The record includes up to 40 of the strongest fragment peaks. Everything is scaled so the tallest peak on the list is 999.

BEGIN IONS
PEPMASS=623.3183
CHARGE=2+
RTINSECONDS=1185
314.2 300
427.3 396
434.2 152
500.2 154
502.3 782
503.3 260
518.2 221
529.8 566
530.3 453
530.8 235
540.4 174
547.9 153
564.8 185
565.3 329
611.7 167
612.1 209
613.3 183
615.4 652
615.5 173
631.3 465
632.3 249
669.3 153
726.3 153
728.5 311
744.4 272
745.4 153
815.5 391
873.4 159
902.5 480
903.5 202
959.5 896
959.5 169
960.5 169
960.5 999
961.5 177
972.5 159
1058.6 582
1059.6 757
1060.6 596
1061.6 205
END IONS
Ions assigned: y4-H2O+ (427.3), b5-H2O+ (500.2), y5+ (502.3), y5+ isotope (503.3), b5+ (518.2), y10++ (530.3), y6+ (615.4), b6+ (631.3), b6+ isotope (632.3), b7-H2O+ (726.3), y7+ (728.5), b7+ (744.4), b7+ isotope (745.4), y9+ (972.5), y10+ (1059.6), y10+ isotope (1060.6)
Best hit: GESDELIGQKVA
Probability: 0.90
Modified residues: none
Chemical formula: C52H88N14O21
Theoretical neutral mass: 1244.6248 Da
Mass error: -2.2 ppm
Matched intensity: 45%
Cleavages seen: 5 of 11
From protein: Triosephosphate isomerase (TPI1, P60174)
Protein positions: 104-115
Organism: Homo sapiens
Termini: one end was not made by the enzyme

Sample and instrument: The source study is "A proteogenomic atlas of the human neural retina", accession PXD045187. Sample organism: Homo sapiens. Experimental condition: material: neural retina; clinical group: healthy (no visual impairment). Proteolysis was carried out with chymotrypsin. Instrument of acquisition: timsTOF Pro 2. Fragments were measured at unit resolution, so match them within 0.5 m/z.